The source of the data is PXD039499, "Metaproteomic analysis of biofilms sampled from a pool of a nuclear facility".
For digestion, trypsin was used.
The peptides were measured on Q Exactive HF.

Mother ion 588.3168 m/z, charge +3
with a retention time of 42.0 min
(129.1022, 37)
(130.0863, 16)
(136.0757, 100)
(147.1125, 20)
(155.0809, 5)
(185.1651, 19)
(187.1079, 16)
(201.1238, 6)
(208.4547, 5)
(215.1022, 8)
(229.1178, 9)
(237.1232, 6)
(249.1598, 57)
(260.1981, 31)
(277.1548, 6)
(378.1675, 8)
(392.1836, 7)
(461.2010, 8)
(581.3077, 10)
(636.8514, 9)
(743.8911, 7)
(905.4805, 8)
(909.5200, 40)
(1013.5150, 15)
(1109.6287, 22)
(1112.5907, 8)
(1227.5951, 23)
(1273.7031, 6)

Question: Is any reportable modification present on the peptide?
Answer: None to report.

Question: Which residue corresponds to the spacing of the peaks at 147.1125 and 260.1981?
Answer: The spacing of 113.0856 matches leucine or isoleucine (L/I), whose residue mass is 113.0841.

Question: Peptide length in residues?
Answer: Number of residues: 15.

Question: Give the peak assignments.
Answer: 136.0757 Imm-Y, 249.1598 a2, 909.5200 y8, 129.1022 y1-H2O, 260.1981 y2, 1109.6287 y10, 147.1125 y1, 187.1079 DV-CO internal, 130.0863 y1-NH3, 636.8514 y11 2+, 229.1178 DL internal, 378.1675 YDV internal, 215.1022 DV internal, 392.1836 b3, 743.8911 y13 2+, 277.1548 b2, 201.1238 TV internal

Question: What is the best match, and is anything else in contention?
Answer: LYDVYTVPRPSPDLK, 0.99

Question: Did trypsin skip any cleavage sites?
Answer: Missed cleavages: none.

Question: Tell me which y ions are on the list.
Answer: y1, y2, y8, y10, y11 and y13.

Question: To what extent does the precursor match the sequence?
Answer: Theoretical m/z = 588.3173, thus error = -0.9 ppm.

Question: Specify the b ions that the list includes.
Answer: b2 and b3.